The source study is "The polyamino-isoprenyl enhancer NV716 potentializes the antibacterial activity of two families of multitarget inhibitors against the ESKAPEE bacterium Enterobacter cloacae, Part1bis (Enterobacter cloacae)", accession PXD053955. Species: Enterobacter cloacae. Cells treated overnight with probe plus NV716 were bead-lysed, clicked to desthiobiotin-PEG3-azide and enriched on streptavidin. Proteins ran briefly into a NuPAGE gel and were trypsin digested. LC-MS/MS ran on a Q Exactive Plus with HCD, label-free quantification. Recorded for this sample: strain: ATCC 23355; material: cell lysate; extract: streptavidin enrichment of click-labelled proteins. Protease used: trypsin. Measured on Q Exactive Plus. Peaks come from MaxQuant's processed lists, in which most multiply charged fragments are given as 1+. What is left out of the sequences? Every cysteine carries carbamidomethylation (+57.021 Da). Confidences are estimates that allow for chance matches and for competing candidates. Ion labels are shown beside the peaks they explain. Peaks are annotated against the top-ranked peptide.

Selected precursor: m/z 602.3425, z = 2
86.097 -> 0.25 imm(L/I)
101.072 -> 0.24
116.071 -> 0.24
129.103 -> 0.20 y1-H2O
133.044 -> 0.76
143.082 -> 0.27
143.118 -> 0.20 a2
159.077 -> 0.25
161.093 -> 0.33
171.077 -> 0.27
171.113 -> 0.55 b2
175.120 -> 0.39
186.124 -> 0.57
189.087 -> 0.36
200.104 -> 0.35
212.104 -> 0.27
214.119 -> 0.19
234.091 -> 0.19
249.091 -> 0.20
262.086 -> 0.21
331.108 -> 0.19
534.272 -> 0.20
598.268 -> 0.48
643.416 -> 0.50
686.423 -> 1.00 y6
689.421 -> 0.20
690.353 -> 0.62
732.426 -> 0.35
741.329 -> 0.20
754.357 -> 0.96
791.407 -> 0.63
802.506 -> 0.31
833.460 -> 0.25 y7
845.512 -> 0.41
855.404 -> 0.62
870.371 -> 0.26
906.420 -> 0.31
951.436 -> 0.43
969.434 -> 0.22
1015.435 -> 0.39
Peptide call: VAVTM(ox)PSAK(carb)LK
Assignment confidence: 0.35
Neutral mass: 1202.670 Da